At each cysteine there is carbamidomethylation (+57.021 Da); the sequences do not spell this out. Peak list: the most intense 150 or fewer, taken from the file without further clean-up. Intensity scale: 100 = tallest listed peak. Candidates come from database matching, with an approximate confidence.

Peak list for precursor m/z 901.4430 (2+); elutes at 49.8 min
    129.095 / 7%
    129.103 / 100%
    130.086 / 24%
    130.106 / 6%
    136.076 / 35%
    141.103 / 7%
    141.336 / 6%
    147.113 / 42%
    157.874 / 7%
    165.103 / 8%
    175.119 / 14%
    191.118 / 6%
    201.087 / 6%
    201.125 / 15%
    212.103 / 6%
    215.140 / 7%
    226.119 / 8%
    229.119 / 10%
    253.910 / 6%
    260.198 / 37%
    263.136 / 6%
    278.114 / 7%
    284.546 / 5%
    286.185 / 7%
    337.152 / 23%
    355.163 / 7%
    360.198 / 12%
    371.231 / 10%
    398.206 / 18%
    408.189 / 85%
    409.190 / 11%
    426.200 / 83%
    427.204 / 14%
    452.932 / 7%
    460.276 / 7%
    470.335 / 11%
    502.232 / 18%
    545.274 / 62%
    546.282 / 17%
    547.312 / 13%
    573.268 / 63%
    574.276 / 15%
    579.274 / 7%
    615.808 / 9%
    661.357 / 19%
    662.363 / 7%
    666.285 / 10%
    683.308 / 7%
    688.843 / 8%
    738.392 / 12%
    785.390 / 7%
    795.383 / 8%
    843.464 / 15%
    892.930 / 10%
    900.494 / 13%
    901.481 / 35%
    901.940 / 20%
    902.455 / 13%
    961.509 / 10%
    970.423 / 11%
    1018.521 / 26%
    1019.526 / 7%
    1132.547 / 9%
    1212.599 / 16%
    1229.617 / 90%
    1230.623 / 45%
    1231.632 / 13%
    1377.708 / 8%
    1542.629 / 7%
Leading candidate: [-17.0265]-QDKAFPNGGGSVNSAEIK, firm
Chemical formula: C77H120N22O28
Intensity explained: 69%
Observed mass: 1800.871 Da
Assigned peaks:
* 147.113 = y1
* 260.198 = y2
* 460.276 = y4
* 547.312 = y5
* 661.357 = y6
* 961.509 = y10
* 1018.521 = y11
* 1229.617 = y13
* 688.843 = y14(2+)
* 355.163 = b3
* 426.200 = b4
* 573.268 = b5
* 129.103 = y1-H2O
* 130.086 = y1-NH3
* 371.231 = y3-H2O
* 1212.599 = y13-NH3
* 337.152 = b3-H2O
* 408.189 = b4-H2O
* 398.206 = a4
* 545.274 = a5
* 892.930 = precursor-NH3(2+)
* 201.087 = int. AE
* 212.103 = int. PN
* 130.106 = y1-H2O isotope
* 409.190 = b4-H2O isotope
* 427.204 = b4 isotope
* 546.282 = a5 isotope
* 574.276 = b5 isotope
* 662.363 = y6 isotope
* 1019.526 = y11 isotope
* 1230.623 = y13 isotope
* 1231.632 = y13 2nd isotope

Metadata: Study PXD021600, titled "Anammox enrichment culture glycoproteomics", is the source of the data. The study covers Candidatus Kuenenia stuttgartensis and Candidatus Brocadia sapporoensis. Sample conditions: material: enrichment culture biomass. The peptides come from proteins digested with trypsin. The fragmentation method was HCD, and the measurements were made on Q Exactive.